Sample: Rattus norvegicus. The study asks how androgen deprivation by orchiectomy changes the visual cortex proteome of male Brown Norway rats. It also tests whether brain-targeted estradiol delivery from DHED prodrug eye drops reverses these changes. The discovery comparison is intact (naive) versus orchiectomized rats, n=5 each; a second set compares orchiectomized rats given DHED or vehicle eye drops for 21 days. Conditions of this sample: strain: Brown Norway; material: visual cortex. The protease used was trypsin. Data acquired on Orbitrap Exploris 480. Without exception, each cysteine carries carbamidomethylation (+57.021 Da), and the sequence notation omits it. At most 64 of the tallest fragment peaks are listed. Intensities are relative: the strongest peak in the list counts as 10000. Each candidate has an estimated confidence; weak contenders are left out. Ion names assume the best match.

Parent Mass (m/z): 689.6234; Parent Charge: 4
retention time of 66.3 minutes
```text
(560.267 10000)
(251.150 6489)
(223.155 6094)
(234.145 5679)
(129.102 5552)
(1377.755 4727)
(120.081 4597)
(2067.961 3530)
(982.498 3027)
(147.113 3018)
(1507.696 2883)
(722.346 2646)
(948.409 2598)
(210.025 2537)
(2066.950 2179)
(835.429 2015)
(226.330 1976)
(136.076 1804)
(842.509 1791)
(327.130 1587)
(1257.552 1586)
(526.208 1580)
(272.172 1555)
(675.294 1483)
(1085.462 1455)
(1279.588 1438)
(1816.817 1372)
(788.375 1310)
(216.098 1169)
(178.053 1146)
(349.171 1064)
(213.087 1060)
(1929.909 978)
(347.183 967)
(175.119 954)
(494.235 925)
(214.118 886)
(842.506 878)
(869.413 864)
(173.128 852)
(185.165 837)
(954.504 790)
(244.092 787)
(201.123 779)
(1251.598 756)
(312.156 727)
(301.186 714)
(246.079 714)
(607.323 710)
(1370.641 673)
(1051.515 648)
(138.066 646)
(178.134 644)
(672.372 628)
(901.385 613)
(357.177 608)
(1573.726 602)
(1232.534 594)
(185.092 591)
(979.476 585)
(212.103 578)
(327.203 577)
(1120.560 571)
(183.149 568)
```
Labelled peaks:
y1 +K 147.113
y8 842.509
y1-H2O 129.102
b2-H2O 213.087
b3-H2O 312.156
Proposed sequence: ETVLSQAEEVKLSQIEEPAISQAKK
How sure: low, 60%
Runners-up: none
Observed mass: 2754.464 Da
Likely interfering peptide: HLNEIDLFHCIDPNDSK [z=3] - y2 234.145, b2 251.150, y3 349.171, b4 494.235, y5 560.267, b5 607.323, y6 675.294, b6 722.346, y7 788.375, b7 835.429, y8 948.409, b8 982.498, y9 1085.462, y10 1232.534, b10 1279.588, b12 1507.696, y13 1573.726, y15 1816.817, y16 1929.909